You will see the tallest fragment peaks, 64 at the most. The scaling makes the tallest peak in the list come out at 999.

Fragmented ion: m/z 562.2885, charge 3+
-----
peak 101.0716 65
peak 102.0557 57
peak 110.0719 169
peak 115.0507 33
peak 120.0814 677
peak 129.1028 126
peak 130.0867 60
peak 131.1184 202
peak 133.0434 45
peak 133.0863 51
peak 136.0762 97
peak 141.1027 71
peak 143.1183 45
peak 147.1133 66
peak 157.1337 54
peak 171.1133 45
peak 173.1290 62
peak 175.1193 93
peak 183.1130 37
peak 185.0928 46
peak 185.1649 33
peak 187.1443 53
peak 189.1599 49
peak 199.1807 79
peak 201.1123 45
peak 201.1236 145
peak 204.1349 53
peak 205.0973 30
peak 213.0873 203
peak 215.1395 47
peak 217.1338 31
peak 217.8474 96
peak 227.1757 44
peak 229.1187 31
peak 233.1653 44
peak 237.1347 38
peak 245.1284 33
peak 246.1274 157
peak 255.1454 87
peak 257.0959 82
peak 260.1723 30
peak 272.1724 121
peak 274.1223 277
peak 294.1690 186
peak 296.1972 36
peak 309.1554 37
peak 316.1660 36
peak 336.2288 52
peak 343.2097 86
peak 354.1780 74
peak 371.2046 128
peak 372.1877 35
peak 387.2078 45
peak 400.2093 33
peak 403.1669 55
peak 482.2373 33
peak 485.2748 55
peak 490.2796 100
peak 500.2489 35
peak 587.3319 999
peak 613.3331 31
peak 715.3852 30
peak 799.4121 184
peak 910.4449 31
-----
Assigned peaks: {"175.1193": "y1 +R", "272.1724": "y2 +P", "343.2097": "y3 +A", "490.2796": "y4 +F", "587.3319": "y5 +P", "294.1690": "y5^2", "799.4121": "y7 +PD", "400.2093": "y7^2", "274.1223": "b2 +IC[Carbamidomethyl]", "387.2078": "b3 +L", "255.1454": "y2-NH3", "910.4449": "y8-NH3", "246.1274": "a2", "185.0928": "internal-PD-CO", "213.0873": "internal-PD", "217.1338": "internal-PF-CO", "245.1284": "internal-PF", "316.1660": "internal-PFA", "354.1780": "internal-EK[GG]-H2O", "371.2046": "internal-K[GG]Q", "372.1877": "internal-EK[GG]", "403.1669": "internal-C[Carbamidomethyl]LE", "482.2373": "internal-EK[GG]Q-H2O", "485.2748": "internal-LEK[GG]", "500.2489": "internal-EK[GG]Q", "613.3331": "internal-LEK[GG]Q", "101.0716": "Q immonium", "102.0557": "E immonium", "120.0814": "F immonium", "133.0434": "C(cam) immonium"}
Plausible peptides:
- IC[Carbamidomethyl]LEK[GG]QPDPFAPR [0.99]
Mods: carbamidomethylation on C2 and a diglycine remnant of ubiquitin on K5
Elemental formula: C74H117N21O22S
Mass error: +2.0 ppm
Taxon: Homo sapiens
Residues whose order the peaks leave open: I1-C2, E4-Q6, P7-D8

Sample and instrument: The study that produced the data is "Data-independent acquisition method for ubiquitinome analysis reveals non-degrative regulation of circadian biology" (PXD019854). The biological material was derived from Homo sapiens. Sample conditions: strain: U2OS; material: cells; treatment: MG132 (proteasome inhibitor); dose: 10 µM; time: 4 h; medium: DMEM with 10% fetal bovine serum; extract: diGly (K-ε-GG) antibody enrichment; fraction: pool P2. Enzymatic digestion was performed using trypsin. Precursors were fragmented using HCD; instrument: Q Exactive.